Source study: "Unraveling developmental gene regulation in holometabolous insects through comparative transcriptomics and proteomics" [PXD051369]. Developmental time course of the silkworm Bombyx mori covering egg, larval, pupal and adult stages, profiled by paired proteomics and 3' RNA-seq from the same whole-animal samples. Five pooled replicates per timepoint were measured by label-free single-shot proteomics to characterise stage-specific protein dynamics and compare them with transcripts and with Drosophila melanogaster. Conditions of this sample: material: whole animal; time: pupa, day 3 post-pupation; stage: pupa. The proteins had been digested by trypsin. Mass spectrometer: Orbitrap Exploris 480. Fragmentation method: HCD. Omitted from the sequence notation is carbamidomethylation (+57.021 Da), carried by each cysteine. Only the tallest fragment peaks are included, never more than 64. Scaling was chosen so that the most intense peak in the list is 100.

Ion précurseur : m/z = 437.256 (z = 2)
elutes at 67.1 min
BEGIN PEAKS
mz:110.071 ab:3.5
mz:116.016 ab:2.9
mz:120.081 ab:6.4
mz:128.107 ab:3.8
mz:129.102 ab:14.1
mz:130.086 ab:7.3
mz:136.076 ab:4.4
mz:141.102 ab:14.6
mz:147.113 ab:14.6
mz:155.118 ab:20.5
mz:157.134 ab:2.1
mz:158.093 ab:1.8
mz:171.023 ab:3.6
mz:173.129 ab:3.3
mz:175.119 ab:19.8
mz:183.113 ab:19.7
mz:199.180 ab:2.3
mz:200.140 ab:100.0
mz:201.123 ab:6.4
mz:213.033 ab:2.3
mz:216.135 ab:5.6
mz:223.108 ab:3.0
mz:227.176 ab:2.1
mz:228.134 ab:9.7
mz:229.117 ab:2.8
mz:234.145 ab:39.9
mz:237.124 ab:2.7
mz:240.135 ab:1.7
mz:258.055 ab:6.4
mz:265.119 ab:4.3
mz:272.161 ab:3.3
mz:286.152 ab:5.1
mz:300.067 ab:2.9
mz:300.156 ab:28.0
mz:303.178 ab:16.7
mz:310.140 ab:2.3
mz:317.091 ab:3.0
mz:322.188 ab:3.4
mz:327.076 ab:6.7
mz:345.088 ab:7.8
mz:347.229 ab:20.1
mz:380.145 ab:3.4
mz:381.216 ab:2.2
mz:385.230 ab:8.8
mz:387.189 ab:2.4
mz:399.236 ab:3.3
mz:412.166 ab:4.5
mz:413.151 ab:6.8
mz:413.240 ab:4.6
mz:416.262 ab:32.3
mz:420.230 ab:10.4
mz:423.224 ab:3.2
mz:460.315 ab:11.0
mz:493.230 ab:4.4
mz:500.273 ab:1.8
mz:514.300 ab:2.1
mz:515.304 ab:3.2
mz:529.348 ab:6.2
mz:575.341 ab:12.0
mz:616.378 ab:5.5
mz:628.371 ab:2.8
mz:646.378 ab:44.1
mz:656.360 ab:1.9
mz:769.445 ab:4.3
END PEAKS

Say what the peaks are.
147.113 y1+ +K | 234.145 y2+ +S | 347.229 y3+ +I | 460.315 y4+ +I | 575.341 y5+ +D | 646.378 y6+ +A | 228.134 b2+ +NI | 129.102 y1-H2O+ | 130.086 y1-NH3+ | 216.135 y2-H2O+ | 628.371 y6-H2O+ | 200.140 a2+ | 173.129 internal-IS-CO | 183.113 internal-IS-H2O | 199.180 internal-II-CO | 201.123 internal-IS | 227.176 internal-II | 229.117 internal-DI | 300.156 internal-IAD | 413.240 internal-IADI

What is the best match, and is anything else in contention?
1. NIADIISK, probability 0.99